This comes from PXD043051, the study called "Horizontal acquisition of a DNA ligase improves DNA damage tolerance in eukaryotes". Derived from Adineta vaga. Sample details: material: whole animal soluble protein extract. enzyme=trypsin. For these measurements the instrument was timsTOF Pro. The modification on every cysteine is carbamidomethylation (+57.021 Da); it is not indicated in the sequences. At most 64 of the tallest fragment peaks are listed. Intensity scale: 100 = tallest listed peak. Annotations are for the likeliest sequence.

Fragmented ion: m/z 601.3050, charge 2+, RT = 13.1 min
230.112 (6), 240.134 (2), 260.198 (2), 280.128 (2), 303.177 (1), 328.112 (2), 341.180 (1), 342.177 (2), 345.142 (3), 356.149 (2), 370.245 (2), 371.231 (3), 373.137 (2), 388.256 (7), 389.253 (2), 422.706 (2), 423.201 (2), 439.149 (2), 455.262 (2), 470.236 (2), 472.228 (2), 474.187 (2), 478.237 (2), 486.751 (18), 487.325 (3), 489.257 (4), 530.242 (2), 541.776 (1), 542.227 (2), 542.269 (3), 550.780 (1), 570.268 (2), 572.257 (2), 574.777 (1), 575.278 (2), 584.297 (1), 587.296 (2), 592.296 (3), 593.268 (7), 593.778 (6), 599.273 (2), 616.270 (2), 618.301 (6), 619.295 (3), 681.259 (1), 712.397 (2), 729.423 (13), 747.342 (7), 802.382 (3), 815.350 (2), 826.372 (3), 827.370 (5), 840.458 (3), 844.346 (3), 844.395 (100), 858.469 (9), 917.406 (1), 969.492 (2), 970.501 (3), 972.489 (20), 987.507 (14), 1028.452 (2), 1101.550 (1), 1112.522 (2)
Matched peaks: 303.18: y2 +QR, 489.26: y3 +W, 618.30: y4 +E, 747.34: y5 +E, 844.40: y6 +P, 422.71: y6^2, 972.49: y7 +K, 486.75: y7^2, 550.78: y8^2 +Q, 230.11: b2 +TQ, 455.26: b4 +KP, 584.30: b5 +E, 472.23: y3-NH3, 827.37: y6-NH3, 478.24: y7-NH3^2, 541.78: y8-H2O^2, 542.27: y8-NH3^2, 341.18: b3-NH3, 592.30: precursor-H2O^2, 542.23: internal PEEW
Likeliest peptide: TQKPEEWQR (99%)
Modified residues: none | Molecular formula: C52H80N16O17 | Error: +5.6 ppm | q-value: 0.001